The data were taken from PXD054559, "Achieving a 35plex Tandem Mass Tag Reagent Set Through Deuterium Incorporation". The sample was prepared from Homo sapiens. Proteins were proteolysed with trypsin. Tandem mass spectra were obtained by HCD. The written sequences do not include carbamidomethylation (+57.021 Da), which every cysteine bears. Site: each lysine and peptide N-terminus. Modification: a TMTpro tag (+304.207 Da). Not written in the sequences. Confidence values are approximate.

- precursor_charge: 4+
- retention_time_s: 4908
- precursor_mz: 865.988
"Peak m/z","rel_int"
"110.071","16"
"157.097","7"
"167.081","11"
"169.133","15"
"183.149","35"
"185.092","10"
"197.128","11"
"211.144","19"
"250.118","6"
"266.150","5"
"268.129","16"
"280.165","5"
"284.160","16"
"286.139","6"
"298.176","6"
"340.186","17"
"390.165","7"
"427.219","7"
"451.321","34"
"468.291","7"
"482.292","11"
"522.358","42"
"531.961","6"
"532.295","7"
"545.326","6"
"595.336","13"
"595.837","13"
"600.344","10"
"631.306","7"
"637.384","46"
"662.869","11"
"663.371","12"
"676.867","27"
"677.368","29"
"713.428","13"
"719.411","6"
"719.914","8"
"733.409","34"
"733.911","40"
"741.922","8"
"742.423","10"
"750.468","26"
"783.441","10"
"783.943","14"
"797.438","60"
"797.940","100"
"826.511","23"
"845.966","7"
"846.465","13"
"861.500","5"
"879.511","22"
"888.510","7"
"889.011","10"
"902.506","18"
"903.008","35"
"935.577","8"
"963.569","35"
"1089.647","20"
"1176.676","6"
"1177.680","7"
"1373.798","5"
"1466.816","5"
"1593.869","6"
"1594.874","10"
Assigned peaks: 451.321 y1, 522.358 y2, 637.384 y3, 750.468 y4, 879.511 y5, 1089.647 y7, 545.326 y7^2, 1176.676 y8, 600.344 b3, 713.428 b4, 826.511 b5, 963.569 b6, 482.292 b6^2, 595.336 b8^2, 676.867 b9^2, 733.409 b10^2, 1593.869 b11, 797.438 b11^2, 531.961 b11^3, 845.966 b12^2, 902.506 b13^2, 663.371 b15^3, 935.577 a6, 157.097 PS-28 internal, 167.081 PS-18 internal, 169.133 PV-28 internal, 183.149 PL-28 internal, 185.092 PS internal, 197.128 PV internal, 211.144 PL internal, 266.150 PVS-18 internal, 268.129 PST-18 internal, 280.165 LPS-18 internal, 284.160 PVS internal, 286.139 PST internal, 298.176 LPS internal, 340.186 PIE internal, 390.165 PEY internal, 427.219 SPIE internal, 631.306 PEYLQ internal, 110.071 immonium H, 532.295 b11^3+i, 595.837 b8^2+i, 677.368 b9^2+i, 733.911 b10^2+i, 797.940 b11^2+i, 846.465 b12^2+i, 903.008 b13^2+i, 1177.680 y8+i, 1594.874 b11+i
Rank 1: TGHILHPEYLQPLPSTPVSPIELDAK 0.99
Mods: only the fixed ones
Monoisotopic mass: 3459.9263 Da
Matched intensity: 89%
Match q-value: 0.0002
Organism: Homo sapiens
Observed mass: 3459.923 Da